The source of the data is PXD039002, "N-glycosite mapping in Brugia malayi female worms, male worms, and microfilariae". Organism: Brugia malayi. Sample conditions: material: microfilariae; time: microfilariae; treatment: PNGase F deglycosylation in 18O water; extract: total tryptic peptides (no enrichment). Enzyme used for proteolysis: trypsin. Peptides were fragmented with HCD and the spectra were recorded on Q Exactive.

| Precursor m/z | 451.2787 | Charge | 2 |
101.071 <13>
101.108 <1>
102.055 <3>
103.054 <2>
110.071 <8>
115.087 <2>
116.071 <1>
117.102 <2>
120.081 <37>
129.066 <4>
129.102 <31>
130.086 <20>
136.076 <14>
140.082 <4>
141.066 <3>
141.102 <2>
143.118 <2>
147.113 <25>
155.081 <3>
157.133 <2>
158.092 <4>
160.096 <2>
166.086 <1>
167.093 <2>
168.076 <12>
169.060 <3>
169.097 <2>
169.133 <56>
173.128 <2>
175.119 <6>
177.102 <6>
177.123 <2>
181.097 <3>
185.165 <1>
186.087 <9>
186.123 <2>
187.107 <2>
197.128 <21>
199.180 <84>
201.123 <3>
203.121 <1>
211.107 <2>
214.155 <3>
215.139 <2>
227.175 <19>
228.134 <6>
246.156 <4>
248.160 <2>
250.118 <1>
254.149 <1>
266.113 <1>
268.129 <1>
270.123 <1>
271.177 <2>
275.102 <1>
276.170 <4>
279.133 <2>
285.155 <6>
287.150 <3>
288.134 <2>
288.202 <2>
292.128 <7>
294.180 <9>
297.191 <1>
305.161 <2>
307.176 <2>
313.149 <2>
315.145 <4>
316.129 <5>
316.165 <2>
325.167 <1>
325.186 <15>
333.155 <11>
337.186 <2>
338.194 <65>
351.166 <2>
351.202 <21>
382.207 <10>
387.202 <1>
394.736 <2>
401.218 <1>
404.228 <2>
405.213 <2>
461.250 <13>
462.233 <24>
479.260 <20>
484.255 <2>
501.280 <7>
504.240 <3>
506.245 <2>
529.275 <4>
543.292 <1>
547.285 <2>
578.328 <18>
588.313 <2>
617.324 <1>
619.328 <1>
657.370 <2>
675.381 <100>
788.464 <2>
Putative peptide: LLPVQGFK 99%
Calculated monoisotopic mass: 900.5433 Da
Mass error: -0.5 ppm
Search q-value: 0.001
Precursor neutral mass: 900.543 Da
Assignments: [(101.071, "imm Q"), (101.108, "imm K"), (120.081, "imm F"), (129.102, "y1-18"), (130.086, "y1-17"), (147.113, "y1"), (158.092, "internal QG-28"), (169.133, "internal PV-28"), (186.087, "internal QG"), (197.128, "internal PV"), (199.180, "a2"), (227.175, "b2"), (228.134, "internal VQ"), (276.170, "y2-18"), (285.155, "internal VQG"), (294.180, "y2"), (325.186, "internal PVQ"), (333.155, "internal QGF"), (338.194, "y6^2"), (351.202, "y3"), (382.207, "internal PVQG"), (394.736, "y7^2"), (461.250, "y4-18"), (462.233, "y4-17"), (479.260, "y4"), (529.275, "internal PVQGF"), (578.328, "y5"), (675.381, "y6"), (788.464, "y7")]